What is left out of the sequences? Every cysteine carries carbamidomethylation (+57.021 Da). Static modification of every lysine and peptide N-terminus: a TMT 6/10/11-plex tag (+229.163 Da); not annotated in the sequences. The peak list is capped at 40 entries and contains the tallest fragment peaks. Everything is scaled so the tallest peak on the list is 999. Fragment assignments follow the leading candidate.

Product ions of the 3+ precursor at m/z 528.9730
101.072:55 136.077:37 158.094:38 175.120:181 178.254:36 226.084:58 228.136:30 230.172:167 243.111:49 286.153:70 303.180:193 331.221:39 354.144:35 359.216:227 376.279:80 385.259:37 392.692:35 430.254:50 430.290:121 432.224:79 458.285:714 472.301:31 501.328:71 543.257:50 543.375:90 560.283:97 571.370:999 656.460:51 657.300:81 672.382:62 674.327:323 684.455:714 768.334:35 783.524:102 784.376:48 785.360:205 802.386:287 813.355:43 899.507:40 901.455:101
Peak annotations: {"175.120": "y1", "303.180": "y2", "432.224": "y3", "560.283": "y4", "674.327": "y5", "802.386": "y6", "901.455": "y7", "359.216": "b1", "458.285": "b2", "571.370": "b3", "684.455": "b4", "783.524": "b5", "158.094": "y1-NH3", "286.153": "y2-NH3", "543.257": "y4-NH3", "657.300": "y5-NH3", "784.376": "y6-H2O", "785.360": "y6-NH3", "392.692": "y6-H2O^2", "331.221": "a1", "430.290": "a2", "543.375": "a3", "656.460": "a4", "228.136": "internal-VQ", "243.111": "internal-QN", "101.072": "Imm-Q", "230.172": "whole tag"}
Peptide call: EVILVQNQEQR, firm
Chemical formula: C65[13C]4H118N19[15N]O22 | Theoretical neutral mass: 1583.8834 Da | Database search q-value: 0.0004 | Taxon: Desulfitobacterium hafniense

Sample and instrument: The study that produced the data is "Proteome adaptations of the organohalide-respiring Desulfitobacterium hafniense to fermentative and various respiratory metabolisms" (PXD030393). Sample from Desulfitobacterium hafniense DCB-2. The protease here was trypsin. Data were collected with HCD fragmentation on Orbitrap Fusion Lumos.